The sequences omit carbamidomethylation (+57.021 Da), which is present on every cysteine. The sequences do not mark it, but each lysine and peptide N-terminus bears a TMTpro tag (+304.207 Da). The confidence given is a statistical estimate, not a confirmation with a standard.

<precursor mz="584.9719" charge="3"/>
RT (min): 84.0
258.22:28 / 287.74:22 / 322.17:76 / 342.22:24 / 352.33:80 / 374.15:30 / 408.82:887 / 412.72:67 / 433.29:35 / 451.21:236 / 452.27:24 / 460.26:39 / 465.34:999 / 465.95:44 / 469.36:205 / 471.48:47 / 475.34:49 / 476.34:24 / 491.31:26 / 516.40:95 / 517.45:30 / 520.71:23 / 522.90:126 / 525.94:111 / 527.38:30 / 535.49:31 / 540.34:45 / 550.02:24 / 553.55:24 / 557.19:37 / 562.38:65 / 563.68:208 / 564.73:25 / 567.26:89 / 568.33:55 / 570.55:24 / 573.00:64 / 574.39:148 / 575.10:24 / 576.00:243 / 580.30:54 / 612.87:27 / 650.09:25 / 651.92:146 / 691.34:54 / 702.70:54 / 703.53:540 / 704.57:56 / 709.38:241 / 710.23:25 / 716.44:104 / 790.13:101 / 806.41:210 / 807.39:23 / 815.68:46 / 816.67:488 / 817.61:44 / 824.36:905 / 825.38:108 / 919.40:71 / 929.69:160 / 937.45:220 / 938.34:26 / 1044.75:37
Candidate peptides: {"GLVELLDEEEM(+15.99)R": "very strong"}
Chemical formula: C68[13C]7H126N16[15N]2O27S | Precursor error: +0.2 ppm | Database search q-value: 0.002 | Order taken from the database: G1-L2
Fragment ions:
y2	322.17
b5++	408.82
y6++	412.72
y3-H2O	433.29
y3	451.21
y3 13C	452.27
b6++	465.34
y7++	469.36
b2	475.34
b7++	522.90
y8++	525.94
b3	574.39
y4	580.30
b9++	651.92
y5-H2O	691.34
b4	703.53
b4 13C	704.57
y5	709.38
y5 13C	710.23
b10++	716.44
b11++	790.13
b5	816.67
b5 13C	817.61
y6	824.36
y6 13C	825.38
y7-H2O	919.40
b6	929.69
y7	937.45
y7 13C	938.34
b7	1044.75

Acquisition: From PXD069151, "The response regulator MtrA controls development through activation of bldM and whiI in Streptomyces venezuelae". Source organism: Streptomyces venezuelae. Recorded for this sample: strain: NRRL B-65442; material: mycelium from agar colonies; time: 5 days; mixed channels: wild type and mtrA deletion, each on MYM agar and R2YE agar; genome: NZ_CP018074.1. The proteins were cleaved with trypsin. Setup: Orbitrap Eclipse, CID. Expect fragment mass errors of up to 0.5 m/z.